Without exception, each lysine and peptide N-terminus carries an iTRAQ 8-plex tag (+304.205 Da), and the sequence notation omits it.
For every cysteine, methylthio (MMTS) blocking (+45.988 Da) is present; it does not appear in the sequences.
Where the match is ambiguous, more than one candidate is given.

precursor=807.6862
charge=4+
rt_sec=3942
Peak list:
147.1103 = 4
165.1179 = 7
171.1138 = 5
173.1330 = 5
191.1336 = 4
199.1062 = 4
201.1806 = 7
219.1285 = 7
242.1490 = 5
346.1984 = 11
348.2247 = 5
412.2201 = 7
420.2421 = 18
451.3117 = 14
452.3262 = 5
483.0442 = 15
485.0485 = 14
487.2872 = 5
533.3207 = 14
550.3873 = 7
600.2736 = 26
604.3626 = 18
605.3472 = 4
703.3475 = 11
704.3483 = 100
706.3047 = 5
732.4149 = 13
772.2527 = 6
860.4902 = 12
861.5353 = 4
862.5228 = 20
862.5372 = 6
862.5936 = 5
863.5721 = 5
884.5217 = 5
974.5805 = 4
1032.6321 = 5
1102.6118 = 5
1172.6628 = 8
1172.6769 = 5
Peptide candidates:
1) DIAQQLQATCTSLGSSIQGLPTNVK - highly likely, 90%
Modified residues: only the fixed ones; Calculated mass: 3226.7151 Da; Matched intensity: 32%; Backbone bonds with an ion: 10 of 24; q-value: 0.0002; Source protein: Perilipin-3 (PLIN3, O60664)
Annotated peaks: {"y5": 862.5228, "b3": 604.3626, "b1": 420.2421, "y1": 451.3117, "b2": 533.3207, "b4": 732.4149, "b5": 860.4902, "b8": 1172.6628, "int PTNV": 412.2201, "y2": 550.3873, "y7": 1032.6321}

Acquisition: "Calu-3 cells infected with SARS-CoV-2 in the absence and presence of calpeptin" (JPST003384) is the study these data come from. The sample was sourced from Homo sapiens. Sample conditions: strain: Calu-3; material: cells. The protein sample was treated with trypsin for digestion. The instrument used was TripleTOF 5600.